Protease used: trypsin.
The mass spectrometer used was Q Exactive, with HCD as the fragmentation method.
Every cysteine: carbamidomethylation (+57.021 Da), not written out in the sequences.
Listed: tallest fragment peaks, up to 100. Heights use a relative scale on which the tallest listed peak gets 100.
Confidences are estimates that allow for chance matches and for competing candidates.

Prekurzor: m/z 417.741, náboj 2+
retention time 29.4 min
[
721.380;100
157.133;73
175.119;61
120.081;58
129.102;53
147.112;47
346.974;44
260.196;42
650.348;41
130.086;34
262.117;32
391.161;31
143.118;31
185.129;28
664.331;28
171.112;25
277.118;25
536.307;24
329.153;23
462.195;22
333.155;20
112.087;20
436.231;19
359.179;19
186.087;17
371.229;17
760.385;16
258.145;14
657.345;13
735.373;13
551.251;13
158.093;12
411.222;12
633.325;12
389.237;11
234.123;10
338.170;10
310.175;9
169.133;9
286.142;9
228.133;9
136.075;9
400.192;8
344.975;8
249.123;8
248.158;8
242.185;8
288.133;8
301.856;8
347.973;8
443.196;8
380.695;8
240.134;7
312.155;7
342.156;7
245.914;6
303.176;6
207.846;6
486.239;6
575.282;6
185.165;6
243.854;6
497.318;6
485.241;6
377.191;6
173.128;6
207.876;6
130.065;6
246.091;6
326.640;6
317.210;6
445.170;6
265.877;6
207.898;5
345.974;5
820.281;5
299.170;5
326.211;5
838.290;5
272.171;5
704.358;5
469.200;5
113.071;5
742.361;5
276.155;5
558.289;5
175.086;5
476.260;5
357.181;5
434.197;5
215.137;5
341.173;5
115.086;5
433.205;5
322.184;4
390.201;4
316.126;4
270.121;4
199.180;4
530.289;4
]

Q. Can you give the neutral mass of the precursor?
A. 833.467 Da. Working: subtract the proton mass 1.00728 from the m/z, then multiply by 2.

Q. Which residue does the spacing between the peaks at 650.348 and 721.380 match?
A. The residue matching the gap of 71.032 is alanine (A), residue mass 71.037.

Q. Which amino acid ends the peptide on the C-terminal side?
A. K (lysine).

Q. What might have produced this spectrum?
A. IANFELK (99%)

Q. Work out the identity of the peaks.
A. imm(F) at 120.081 | y1-H2O at 129.102 | y1-NH3 at 130.086 | y1 at 147.112 | a2 at 157.133 | b2 at 185.129 | y2-H2O at 242.185 | y2 at 260.196 | b3 at 299.170 | int. ANF at 333.155 | y3-H2O at 371.229 | y3 at 389.237 | int. FEL at 390.201 | int. NFE at 391.161 | int. ANFE at 462.195 | y4 at 536.307 | b5 at 575.282 | y5-NH3 at 633.325 | y5 at 650.348 | y6-NH3 at 704.358 | y6 at 721.380